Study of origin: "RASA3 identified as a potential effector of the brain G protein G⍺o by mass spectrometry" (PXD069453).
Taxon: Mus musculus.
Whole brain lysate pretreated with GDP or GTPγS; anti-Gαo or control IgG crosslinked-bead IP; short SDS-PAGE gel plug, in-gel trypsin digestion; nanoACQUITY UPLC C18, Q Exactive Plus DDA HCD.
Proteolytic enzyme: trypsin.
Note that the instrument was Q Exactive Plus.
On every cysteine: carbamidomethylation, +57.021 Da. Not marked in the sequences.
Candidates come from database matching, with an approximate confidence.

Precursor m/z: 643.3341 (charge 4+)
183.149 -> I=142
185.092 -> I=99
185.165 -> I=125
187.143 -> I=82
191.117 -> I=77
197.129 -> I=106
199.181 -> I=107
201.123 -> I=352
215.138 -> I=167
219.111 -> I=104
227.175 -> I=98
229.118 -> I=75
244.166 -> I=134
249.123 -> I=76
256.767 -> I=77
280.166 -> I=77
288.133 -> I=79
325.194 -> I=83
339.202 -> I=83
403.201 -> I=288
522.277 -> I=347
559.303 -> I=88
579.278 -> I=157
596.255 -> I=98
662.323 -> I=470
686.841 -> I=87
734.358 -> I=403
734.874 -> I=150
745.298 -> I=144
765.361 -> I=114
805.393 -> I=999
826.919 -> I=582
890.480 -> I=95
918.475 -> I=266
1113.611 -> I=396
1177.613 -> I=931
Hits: {"HRIDPDAIPSPIQVIEDDRNNR": "high"}
PTMs: none
Chemical formula: C108H176N36O37
Calculated monoisotopic mass: 2569.2997 Da
Error: +2.9 ppm
Intensity explained: 49%
Bonds covered: 7 of 21
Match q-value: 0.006
Residues the ladder does not order: H1-D4, P5-D6, P9-S10, P11-D18, N20-R22
Fragment matches:
mz,ion
403.201,y3 +NNR
559.303,y4 +R
734.874,y12^2+
826.919,y14^2+ +PS
522.277,b4
734.358,b6 +PD
805.393,b7 +A
918.475,b8 +I
890.480,a8
185.092,internal PS
201.123,internal ID-CO
229.118,internal ID
339.202,internal PIQ